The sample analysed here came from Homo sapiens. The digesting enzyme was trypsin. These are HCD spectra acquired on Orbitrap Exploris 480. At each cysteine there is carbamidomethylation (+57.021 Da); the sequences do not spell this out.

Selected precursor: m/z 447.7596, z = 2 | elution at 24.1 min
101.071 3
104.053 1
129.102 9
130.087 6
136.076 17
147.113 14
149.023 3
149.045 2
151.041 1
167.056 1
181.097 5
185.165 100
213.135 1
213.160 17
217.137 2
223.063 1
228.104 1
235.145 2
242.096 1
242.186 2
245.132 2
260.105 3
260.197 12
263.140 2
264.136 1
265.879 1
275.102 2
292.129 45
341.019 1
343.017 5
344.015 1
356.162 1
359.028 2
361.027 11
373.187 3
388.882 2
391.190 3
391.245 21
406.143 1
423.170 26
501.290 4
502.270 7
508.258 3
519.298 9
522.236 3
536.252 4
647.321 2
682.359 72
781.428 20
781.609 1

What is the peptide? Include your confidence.
* LVYQMLK (firm, 99%)

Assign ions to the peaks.
101.071	imm. Q
104.053	imm. M
129.102	y1-H2O
130.087	y1-NH3
136.076	imm. Y
147.113	y1
185.165	a2
213.160	b2
217.137	internal-ML-CO
235.145	internal-VY-CO
242.186	y2-H2O
245.132	internal-ML
260.105	internal-QM
260.197	y2
263.140	internal-VY
264.136	internal-YQ-CO
292.129	internal-YQ
423.170	internal-YQM
502.270	y4-NH3
519.298	y4
522.236	internal-VYQM
536.252	internal-YQML
682.359	y5
781.428	y6

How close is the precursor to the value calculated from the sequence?
The mass error is +0.2 ppm, as the calculated m/z is 447.7595.

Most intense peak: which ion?
Peak at m/z 185.165, assigned a2: the first 2 residues (LV), charge 1+, minus CO.

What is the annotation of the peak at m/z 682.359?
At m/z 682.359 the ion is y5, which denotes the last 5 residues (YQMLK), charge 1+.